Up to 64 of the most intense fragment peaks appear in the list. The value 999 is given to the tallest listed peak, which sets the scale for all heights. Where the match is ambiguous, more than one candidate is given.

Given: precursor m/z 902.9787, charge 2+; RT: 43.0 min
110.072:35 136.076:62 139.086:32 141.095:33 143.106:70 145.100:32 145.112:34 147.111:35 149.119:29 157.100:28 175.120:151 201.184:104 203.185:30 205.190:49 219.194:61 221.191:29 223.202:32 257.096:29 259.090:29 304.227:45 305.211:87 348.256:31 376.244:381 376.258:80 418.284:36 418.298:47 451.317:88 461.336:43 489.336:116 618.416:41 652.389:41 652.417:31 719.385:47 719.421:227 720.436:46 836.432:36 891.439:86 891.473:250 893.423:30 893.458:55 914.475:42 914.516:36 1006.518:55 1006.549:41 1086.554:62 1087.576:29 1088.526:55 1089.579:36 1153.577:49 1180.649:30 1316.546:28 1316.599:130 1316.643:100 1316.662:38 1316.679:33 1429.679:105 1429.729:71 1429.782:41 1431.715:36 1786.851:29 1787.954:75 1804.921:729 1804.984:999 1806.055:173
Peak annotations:
mz,ion
175.120,y1 +R
719.421,y6
891.473,y8 +GD
1153.577,y10 +FD
1316.643,y11 +Y
1429.729,y12 +I
376.244,b1 +(itraq8)-A
489.336,b2 +I
652.389,b3 +Y
914.475,b5 +FD
1086.554,b7 +GD
348.256,a1
461.336,a2
136.076,immonium Y
Candidate: (itraq8)-AIYFDGDFGQIVR
Assignment confidence: 0.99
Modifications: an iTRAQ 8-plex tag on the N-terminus | Elemental formula: C77[13C]7H125N20[15N]O23 | Calculated monoisotopic mass: 1803.9462 Da | Error: -1.9 ppm | Matched intensity: 28% | Backbone bonds with an ion: 6 of 12 | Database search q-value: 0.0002 | Precursor neutral mass: 1803.943 Da | Order not fixed by the main ion series: F4-D5, G6-D7, F8-V12

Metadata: Material from Felis catus was analysed. Recorded for this sample: time: 7 days post-infection. The enzyme used for digestion was trypsin. The instrument was TripleTOF 5600.